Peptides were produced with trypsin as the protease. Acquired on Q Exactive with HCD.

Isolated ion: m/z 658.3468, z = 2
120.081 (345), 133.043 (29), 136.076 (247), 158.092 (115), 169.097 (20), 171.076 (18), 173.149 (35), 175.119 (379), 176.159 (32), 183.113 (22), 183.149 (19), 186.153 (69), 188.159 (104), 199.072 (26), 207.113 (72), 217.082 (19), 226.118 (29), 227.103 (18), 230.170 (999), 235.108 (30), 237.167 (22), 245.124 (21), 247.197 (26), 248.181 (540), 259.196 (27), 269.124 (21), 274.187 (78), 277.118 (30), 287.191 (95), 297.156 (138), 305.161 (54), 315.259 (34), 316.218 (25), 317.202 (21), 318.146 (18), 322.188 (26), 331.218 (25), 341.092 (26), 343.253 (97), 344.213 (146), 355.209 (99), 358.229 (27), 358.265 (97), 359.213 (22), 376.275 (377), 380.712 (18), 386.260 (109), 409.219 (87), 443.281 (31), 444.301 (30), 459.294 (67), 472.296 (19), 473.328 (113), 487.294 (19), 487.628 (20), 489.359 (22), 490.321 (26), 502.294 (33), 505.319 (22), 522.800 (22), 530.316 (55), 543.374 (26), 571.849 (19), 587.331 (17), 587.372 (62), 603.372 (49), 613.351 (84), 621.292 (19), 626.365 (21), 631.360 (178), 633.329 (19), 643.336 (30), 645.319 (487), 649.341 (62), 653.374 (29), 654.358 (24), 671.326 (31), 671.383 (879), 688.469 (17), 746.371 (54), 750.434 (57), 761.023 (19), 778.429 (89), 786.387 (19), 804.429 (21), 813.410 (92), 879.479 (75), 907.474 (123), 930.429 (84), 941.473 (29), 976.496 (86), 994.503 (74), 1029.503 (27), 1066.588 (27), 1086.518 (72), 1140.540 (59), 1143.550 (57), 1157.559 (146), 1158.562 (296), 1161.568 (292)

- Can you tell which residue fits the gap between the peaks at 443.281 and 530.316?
  gap=87.035; residue=serine (S); residue mass=87.032

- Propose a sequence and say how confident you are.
  (tmt)-GVGSTFESFR
Confidence: almost certain, 99%

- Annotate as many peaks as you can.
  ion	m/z
imm F	120.081
y1-NH3	158.092
y1	175.119
intact tag	230.170
a1	259.196
b1	287.191
y2-NH3	305.161
y2	322.188
a2	358.265
b2	386.260
y3	409.219
b3	443.281
b4	530.316
b5-H2O	613.351
b5	631.360
precursor-H2O^2	649.341
a6	750.434
b6	778.429
a7	879.479
b7	907.474
y8	930.429
b8-H2O	976.496
b8	994.503
y9	1029.503

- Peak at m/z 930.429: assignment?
  Peak m/z 930.429 -> y8: the last 8 residues (GSTFESFR), charge 1+.

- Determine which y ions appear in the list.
  y1, y2, y3, y8 and y9.